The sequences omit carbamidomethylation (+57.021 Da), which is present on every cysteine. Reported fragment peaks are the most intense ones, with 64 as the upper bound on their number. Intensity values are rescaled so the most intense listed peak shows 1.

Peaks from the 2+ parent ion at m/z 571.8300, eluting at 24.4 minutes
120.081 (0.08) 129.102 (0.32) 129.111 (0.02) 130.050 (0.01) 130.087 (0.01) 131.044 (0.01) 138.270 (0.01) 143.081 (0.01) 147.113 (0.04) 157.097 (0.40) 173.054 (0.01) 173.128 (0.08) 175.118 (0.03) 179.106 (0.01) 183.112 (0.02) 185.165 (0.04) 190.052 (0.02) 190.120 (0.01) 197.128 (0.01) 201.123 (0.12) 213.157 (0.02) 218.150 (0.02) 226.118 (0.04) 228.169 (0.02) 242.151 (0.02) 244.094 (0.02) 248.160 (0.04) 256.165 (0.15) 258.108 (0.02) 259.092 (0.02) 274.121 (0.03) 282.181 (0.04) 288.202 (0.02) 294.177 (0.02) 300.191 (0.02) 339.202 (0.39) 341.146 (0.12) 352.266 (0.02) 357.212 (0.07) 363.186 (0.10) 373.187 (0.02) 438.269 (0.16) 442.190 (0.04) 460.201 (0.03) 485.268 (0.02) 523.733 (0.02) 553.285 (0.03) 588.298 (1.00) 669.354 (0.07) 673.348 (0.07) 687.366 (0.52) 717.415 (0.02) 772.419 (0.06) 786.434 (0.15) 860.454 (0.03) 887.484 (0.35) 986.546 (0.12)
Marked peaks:
ion	m/z
a1	129.10
y1-NH3	130.09
y1	147.11
b1	157.10
int. VT-CO	173.13
int. VT-H2O	183.11
int. VP	197.13
int. VT	201.12
int. PQ	226.12
a2	228.17
int. QD	244.09
y2	248.16
b2	256.17
int. VTV-H2O	282.18
int. VTV	300.19
b3-H2O	339.20
int. PQD	341.15
b3	357.21
y3	363.19
b4-H2O	438.27
int. PQDT	442.19
y9-NH3++	485.27
y5	588.30
y6-H2O	669.35
y6	687.37
y7	786.43
y8	887.48
y9	986.55
Plausible peptides: {"[+43.0058]-IVTVVPQDTK": 0.90}
PTMs: carbamylation on the N-terminus | Molecular formula: C50H87N13O17 | Precursor mass error: +9.8 ppm | Matched intensity: 86% | Neutral mass: 1141.645 Da | Stretches of unproven order: P6-Q7

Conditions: Species sampled: Homo sapiens. The sample: run type: fraction series; strain: HEK293; material: cells; fraction: 03. Enzyme used for proteolysis: trypsin. Fragmentation mode: HCD.